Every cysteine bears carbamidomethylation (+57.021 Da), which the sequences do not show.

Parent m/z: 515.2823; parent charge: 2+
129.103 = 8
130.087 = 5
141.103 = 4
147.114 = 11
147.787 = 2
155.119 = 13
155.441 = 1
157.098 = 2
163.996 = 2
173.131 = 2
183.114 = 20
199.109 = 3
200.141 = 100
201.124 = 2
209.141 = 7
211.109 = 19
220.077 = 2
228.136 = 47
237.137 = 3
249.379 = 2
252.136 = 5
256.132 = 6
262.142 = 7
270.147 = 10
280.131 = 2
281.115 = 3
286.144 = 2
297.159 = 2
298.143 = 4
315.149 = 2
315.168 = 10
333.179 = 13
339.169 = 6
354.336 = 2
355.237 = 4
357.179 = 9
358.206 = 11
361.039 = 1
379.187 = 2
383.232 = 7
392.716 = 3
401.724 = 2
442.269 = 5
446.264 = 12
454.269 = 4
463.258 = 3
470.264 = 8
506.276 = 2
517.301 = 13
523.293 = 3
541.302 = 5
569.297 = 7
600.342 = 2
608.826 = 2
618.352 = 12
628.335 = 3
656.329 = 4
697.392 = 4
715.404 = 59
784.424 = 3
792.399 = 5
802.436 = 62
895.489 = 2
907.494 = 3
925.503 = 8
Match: NLSPTALADK - firm
PTMs: none
Molecular formula: C44H76N12O16
Calculated monoisotopic mass: 1028.5502 Da
Error: -0.2 ppm
Share of listed intensity explained: 80%
Bond coverage: 8 of 9
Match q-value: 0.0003
Order not shown by the fragments: N1-L2
Marked peaks: 200.141 a2, 802.436 y8, 715.404 y7, 228.136 b2, 183.114 internal LS-H2O, 211.109 b2-NH3, 333.179 y3, 517.301 y5, 618.352 y6, 446.264 y4, 147.114 y1, 358.206 y7++, 315.168 b3, 270.147 internal PTA, 357.179 internal SPTA, 129.103 y1-H2O, 569.297 internal PTALAD, 262.142 y2, 383.232 internal PTAL, 130.087 y1-NH3, 252.136 internal PTA-H2O, 454.269 internal PTALA, 697.392 b7, 298.143 b3-NH3, 784.424 y8-H2O, 392.716 y8-H2O++, 199.109 internal PT, 506.276 parent-H2O++, 600.342 y6-H2O, 297.159 b3-H2O, 286.144 internal SPT, 201.124 internal LS, 401.724 y8++, 173.131 internal LS-CO

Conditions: enzyme=trypsin. Instrument and fragmentation method: Orbitrap Exploris 480, HCD.